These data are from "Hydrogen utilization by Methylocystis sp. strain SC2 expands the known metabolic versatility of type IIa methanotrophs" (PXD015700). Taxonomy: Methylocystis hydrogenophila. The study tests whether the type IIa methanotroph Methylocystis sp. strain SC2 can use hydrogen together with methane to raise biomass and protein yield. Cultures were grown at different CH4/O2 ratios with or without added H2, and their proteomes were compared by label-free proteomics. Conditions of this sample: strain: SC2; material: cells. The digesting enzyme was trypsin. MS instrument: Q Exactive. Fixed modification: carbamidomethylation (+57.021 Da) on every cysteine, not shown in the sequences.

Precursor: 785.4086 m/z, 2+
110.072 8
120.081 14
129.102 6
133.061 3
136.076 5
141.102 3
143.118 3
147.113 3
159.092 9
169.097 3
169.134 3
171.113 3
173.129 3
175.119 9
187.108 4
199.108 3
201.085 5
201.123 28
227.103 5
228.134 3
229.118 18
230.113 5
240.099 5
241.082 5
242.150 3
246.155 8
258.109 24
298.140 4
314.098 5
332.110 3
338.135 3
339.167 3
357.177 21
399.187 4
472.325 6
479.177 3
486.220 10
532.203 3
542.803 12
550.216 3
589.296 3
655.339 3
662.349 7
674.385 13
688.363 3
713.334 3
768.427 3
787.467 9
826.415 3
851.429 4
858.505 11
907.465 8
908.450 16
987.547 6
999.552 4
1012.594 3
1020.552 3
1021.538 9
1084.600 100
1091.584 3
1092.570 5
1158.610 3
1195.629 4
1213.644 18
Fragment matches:
m/z 175.119: y1
m/z 246.155: y2
m/z 472.325: y4
m/z 674.385: y6
m/z 787.467: y7
m/z 858.505: y8
m/z 987.547: y9
m/z 1084.600: y10
m/z 542.803: y10^2+
m/z 1213.644: y11
m/z 229.118: b2
m/z 357.177: b3
m/z 486.220: b4
m/z 1195.629: y11-H2O
m/z 662.349: y12-H2O^2+
m/z 339.167: b3-H2O
m/z 201.123: a2
m/z 199.108: EP-CO internal
m/z 201.085: EA internal
m/z 227.103: EP internal
m/z 230.113: QE-CO internal
m/z 240.099: QE-H2O internal
m/z 242.150: LQ internal
m/z 258.109: QE internal
m/z 298.140: PEA internal
Proposed sequence: DLQEPEALSDLLAR
How sure: 99%
Formula: C67H112N18O25 | Calculated mass: 1568.8046 Da | Precursor error: -1.2 ppm | Matched intensity: 66% | Backbone bonds with an ion: 10 of 13 | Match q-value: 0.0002 | Protein match: Dihydroorotate dehydrogenase (quinone) (pyrD, A0ABX6EK96) | Precursor neutral mass: 1568.803 Da